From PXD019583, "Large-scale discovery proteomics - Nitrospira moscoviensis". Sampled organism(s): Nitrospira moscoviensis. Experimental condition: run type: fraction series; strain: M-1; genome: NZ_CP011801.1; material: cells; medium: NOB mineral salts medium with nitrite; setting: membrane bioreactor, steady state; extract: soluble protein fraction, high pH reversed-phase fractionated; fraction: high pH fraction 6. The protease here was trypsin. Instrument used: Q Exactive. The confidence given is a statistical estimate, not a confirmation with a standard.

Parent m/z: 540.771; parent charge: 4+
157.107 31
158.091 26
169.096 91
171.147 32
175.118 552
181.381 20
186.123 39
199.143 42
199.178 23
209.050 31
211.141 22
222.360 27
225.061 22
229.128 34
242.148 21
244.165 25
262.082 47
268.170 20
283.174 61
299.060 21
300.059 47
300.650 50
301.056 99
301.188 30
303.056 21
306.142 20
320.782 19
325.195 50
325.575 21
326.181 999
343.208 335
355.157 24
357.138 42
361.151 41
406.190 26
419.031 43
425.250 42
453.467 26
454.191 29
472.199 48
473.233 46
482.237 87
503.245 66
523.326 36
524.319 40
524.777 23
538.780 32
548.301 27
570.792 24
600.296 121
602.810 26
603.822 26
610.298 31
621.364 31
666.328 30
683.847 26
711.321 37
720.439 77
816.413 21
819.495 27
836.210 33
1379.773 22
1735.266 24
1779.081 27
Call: LLHDHVTM[+15.9949]LQNIEPPGSDK
Estimated confidence: 90%
Elemental formula: C93H150N26O31S | Intensity explained: 12% | Bond coverage: 6 of 18 | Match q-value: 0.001 | Species: Nitrospira moscoviensis | Residues the ladder does not order: L1-M8, N11-E13, G16-K19
Fragment matches: a2 (199.18), y6^2+ (300.65), y4 (406.19), b8-H2O^2+ (473.23), b8^2+ (482.24), y5 (503.25), b9^2+ (538.78), y6 (600.30), b10^2+ (602.81), y7-H2O (711.32)